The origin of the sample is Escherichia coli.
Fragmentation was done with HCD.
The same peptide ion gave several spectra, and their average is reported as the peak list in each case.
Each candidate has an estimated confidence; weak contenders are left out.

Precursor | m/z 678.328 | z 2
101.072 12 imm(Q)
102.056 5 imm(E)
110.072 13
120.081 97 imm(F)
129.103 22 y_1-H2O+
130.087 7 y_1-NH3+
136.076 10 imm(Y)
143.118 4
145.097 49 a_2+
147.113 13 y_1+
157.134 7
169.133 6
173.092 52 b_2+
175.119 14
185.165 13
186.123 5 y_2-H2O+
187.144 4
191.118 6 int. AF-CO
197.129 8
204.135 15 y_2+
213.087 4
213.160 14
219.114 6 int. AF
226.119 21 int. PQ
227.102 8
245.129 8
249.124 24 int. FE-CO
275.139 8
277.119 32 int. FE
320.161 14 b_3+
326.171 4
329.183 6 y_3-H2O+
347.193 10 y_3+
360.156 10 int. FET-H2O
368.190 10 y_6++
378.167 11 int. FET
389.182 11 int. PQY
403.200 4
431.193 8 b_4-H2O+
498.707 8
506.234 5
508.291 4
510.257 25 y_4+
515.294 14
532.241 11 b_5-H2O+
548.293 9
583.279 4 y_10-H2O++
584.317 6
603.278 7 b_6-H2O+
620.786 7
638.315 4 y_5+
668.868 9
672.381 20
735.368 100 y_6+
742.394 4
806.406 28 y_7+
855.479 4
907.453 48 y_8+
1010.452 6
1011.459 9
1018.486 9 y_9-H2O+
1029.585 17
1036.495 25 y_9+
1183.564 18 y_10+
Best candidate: TAFETAPQYE[+14.0157]GK
Posterior probability: 99%
Not ruled out: nothing close
Modifications: methylation on E10
Intensity explained: 75%
Bond coverage: 10 of 11
Protein: Ketol-acid reductoisomerase (NADP(+)) (ilvC, P05793)
Location: 337-348
Protein's organism: Escherichia coli
Residues whose order the peaks leave open: T1-A2